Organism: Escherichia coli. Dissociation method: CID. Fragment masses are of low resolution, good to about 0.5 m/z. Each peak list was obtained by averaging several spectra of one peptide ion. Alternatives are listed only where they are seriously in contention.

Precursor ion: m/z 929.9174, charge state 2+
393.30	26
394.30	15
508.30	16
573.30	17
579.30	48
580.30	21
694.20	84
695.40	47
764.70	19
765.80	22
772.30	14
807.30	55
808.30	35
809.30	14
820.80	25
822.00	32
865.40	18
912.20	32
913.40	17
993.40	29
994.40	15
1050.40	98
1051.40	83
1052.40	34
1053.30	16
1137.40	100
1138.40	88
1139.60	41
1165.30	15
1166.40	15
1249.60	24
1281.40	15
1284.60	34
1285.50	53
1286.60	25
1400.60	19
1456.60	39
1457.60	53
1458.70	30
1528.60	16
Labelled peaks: 393.30 [y3], 508.30 [y4], 579.30 [y5], 694.20 [y6], 807.30 [y7], 993.40 [y9], 1050.40 [y10], 1137.40 [y11], 1284.60 [y12], 1456.60 [y14], 764.70 [y15²⁺], 820.80 [y16²⁺], 1165.30 [b12], 580.30 [y5 iso1], 808.30 [y7 iso1], 994.40 [y9 iso1], 1051.40 [y10 iso1], 1138.40 [y11 iso1]
Assignment: MSLAGDFSGADIDADAFR
How sure: 0.99
Chemical formula: C79H119N21O29S
Calculated monoisotopic mass: 1857.8203 Da
Matched intensity: 59%
Cleavages seen: 12 of 17
Protein match: Protein AsmA (asmA, P28249)
Protein positions: 428-445
Residues the ladder does not order: M1-S2, G5-D6, A10-D11, A16-R18